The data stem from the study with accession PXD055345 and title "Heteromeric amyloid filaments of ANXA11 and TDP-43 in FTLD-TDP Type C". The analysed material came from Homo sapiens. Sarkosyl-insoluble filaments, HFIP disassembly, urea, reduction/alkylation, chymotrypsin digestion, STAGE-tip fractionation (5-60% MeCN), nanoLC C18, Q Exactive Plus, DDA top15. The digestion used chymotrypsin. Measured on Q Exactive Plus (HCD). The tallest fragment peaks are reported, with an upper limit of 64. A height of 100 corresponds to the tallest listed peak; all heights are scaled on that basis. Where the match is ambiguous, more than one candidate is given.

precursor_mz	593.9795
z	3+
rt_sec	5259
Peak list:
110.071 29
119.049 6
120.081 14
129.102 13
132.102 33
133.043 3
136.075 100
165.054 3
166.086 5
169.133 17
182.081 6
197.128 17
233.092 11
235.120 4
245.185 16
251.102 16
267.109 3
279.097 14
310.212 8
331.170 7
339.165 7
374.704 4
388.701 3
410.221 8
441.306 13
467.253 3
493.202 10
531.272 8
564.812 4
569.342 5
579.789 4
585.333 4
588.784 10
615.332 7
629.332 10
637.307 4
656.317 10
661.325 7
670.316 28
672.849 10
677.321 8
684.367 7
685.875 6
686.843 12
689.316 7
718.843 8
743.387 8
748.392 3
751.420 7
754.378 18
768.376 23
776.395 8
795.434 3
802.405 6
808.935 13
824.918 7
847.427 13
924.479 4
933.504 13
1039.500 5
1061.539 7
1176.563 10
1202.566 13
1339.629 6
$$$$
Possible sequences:
* YN[+0.9840]ELRVAPEEHPVLL | 99%
Mods: deamidation on N2; Elemental formula: C81H126N20O25; Theoretical neutral mass: 1778.9203 Da; Matched intensity: 63%; Bonds covered: 10 of 14; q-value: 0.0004; Order not fixed by the main ion series: E3-R5, P8-E10
Annotated peaks:
132.102 → y1
245.185 → y2
441.306 → y4
933.504 → y8
467.253 → y8²⁺
751.420 → y13²⁺
808.935 → y14²⁺
279.097 → b2
677.321 → b5
339.165 → b5²⁺
776.395 → b6
388.701 → b6²⁺
847.427 → b7
1202.566 → b10
1339.629 → b11
670.316 → b11²⁺
718.843 → b12²⁺
768.376 → b13²⁺
824.918 → b14²⁺
251.102 → a2
748.392 → a6
169.133 → internal PV-CO
197.128 → internal PV
235.120 → internal HP
267.109 → internal EH
310.212 → internal PVL
493.202 → internal PEEH
110.071 → immonium H
136.075 → immonium Y